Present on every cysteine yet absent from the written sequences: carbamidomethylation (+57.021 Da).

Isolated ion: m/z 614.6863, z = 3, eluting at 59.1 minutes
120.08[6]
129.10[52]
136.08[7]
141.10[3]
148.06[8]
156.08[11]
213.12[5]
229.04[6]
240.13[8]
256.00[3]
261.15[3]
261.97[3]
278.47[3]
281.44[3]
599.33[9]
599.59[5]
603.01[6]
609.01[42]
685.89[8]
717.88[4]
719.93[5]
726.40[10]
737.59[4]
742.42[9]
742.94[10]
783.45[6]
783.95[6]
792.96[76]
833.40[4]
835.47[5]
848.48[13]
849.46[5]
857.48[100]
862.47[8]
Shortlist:
1) KETLQNVRTRLEILE, probability 0.90
Monoisotopic mass: 1841.0371 Da
Mass error: +0.0 ppm
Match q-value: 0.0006
From protein: Spartin (SPART, Q8N0X7)
Residues: 82-96
Species: Homo sapiens
Measured neutral mass: 1841.037 Da
Order not shown by the fragments: Q5-I13
Fragment assignments: 148.06 y1; 261.15 y2; 685.89 y11^2; 742.42 y12^2; 792.96 y13^2; 857.48 y14^2; 783.95 y13-H2O^2; 848.48 y14-H2O^2; 240.13 b2-H2O; 726.40 b12-NH3^2; 609.01 precursor-NH3^3

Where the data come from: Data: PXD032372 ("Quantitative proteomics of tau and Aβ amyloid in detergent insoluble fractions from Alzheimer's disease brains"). Taxonomy: Homo sapiens. Recorded for this sample: material: frontal cortex; clinical group: Alzheimer's disease. The protein sample was treated with Lys-N for digestion. Mass spectrometer Orbitrap Eclipse, fragmentation HCD.